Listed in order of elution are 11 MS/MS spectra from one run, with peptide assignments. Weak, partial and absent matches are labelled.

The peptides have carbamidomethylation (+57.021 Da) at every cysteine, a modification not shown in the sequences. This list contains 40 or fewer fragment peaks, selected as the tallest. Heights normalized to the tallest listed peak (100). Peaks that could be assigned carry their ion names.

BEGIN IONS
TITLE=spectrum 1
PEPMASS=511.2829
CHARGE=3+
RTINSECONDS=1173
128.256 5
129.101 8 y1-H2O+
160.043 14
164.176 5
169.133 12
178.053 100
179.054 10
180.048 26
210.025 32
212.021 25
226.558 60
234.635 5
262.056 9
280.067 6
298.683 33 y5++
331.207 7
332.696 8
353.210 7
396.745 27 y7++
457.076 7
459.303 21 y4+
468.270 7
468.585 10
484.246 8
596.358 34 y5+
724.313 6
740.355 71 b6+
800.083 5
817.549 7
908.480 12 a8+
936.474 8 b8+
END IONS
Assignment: RPEEIDPVHVGRK 0.90
Order not shown by the fragments: R1-D6, P7-V8, V10-K13

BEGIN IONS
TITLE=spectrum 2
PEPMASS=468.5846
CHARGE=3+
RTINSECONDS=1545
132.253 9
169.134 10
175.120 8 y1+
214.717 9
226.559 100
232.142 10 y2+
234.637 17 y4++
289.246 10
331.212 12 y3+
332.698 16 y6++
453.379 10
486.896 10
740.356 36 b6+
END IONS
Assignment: RPEEIDPVHVGR 0.90
Order not shown by the fragments: R1-D6, P7-V8

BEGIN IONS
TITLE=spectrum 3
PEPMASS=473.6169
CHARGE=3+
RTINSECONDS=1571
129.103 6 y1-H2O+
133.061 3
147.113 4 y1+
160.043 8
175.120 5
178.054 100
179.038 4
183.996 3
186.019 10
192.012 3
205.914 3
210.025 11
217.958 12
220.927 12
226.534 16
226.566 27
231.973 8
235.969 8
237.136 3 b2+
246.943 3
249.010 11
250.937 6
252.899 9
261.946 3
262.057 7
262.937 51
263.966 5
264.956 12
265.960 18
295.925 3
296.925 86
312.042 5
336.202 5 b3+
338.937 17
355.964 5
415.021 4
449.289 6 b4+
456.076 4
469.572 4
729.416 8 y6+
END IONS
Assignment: HVVILQPEEVKK 0.90
Order not shown by the fragments: H1-V2, L5-Q6, P7-K11

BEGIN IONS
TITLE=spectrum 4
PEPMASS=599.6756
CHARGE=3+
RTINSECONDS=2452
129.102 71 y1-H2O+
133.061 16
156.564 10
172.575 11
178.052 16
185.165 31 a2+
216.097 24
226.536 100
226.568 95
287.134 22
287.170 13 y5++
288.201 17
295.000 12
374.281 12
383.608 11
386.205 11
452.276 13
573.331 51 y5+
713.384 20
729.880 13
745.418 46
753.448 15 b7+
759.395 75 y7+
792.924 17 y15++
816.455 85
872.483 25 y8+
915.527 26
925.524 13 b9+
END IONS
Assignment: LVKPDLSTALGEPNSKK 0.90
Order not shown by the fragments: L1-V2, K3-S7, T8-A9, G11-E12, P13-K17

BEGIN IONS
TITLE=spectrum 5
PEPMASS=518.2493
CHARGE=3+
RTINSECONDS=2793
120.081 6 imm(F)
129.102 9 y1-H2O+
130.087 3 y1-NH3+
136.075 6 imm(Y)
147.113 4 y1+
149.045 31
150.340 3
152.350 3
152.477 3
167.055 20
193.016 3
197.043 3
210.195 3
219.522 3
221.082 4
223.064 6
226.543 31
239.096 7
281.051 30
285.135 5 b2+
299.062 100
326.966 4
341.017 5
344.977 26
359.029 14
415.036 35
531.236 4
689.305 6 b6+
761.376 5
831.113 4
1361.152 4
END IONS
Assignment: HFGAEFHYAFAQK 0.90
Order not shown by the fragments: H1-F2, G3-F6, H7-Q12

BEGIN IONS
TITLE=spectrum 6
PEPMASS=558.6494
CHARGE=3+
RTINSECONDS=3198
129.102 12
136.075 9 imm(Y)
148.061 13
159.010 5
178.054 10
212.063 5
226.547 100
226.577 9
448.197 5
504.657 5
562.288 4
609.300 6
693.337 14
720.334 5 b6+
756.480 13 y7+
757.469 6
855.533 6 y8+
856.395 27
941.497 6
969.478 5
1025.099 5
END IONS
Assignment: KYDGQQVVAGNIILR 0.60

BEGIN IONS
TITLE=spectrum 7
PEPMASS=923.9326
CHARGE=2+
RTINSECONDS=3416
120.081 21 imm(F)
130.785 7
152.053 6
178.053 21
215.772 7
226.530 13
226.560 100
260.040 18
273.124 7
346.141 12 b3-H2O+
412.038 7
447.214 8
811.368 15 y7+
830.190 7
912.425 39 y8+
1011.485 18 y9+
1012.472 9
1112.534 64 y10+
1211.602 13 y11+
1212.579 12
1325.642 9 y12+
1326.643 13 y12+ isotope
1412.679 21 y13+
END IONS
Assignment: ESFASNVTVTSNFSNSR 0.90
Order not shown by the fragments: E1-A4, S11-R17

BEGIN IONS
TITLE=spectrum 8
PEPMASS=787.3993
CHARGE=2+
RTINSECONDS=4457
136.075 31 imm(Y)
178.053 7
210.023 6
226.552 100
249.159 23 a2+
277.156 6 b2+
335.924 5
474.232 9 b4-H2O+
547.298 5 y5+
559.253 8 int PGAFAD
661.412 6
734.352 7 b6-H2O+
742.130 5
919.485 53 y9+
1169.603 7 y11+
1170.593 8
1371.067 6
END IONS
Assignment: YLQSYPGAFADLTK 0.90
Order not shown by the fragments: Y1-L2, S4-Y5, P6-F9, A10-K14

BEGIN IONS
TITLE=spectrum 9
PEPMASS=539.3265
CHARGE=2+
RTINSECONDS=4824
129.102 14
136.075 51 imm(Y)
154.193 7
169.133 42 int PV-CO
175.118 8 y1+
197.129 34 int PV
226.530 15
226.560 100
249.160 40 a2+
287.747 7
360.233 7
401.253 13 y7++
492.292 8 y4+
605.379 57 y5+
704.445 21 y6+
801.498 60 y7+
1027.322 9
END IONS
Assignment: YLPVIFVAR 0.99
Order not shown by the fragments: Y1-L2, F6-A8

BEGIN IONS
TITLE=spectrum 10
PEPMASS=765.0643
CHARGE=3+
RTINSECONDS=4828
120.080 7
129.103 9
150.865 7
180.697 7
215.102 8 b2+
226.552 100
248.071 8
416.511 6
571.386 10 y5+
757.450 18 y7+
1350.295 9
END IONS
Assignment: VDTEKLDTLM(+15.99)NLM(+15.99)GELVIAR 0.60

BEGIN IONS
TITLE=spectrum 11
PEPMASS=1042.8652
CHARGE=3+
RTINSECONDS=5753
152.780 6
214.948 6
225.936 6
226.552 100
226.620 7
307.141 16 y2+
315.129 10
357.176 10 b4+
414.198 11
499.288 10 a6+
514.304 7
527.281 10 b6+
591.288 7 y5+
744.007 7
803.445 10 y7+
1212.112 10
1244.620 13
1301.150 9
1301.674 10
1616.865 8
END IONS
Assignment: IGADAVIAEGM(+15.99)ESGGHIGEVTTLVLVNAVCK 0.60

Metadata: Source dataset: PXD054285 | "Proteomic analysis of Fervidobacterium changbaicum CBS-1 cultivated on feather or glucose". The sample is from Fervidobacterium changbaicum. Sample details: strain: CBS-1; genome: CP026721. Proteins were subjected to digestion with trypsin. The instrument was Orbitrap Exploris 480.